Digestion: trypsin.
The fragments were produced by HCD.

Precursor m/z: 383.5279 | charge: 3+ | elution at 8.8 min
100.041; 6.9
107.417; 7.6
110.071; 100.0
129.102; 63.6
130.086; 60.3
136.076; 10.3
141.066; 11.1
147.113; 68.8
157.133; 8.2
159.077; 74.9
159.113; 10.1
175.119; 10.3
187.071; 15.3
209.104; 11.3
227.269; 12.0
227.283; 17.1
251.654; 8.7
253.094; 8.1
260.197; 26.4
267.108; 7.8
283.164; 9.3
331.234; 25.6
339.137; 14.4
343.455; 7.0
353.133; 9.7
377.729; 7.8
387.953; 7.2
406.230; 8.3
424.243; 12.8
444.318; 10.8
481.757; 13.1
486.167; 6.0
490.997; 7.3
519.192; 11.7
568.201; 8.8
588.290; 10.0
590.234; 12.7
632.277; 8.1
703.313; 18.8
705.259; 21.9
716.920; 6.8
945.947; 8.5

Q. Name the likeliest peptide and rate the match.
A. {"DADHEHIAIK": "confident"}

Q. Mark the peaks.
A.
147.113 y1 +K
260.197 y2 +I
331.234 y3 +A
444.318 y4 +I
424.243 y7^2 +HEH
283.164 y7^3
481.757 y8^2 +D
187.071 b2 +DA
568.201 b5 +DHE
705.259 b6 +H
353.133 b6^2
129.102 y1-18
130.086 y1-17
159.077 a2
253.094 int DH
267.108 int HE
519.192 int DHEH
110.071 Imm-H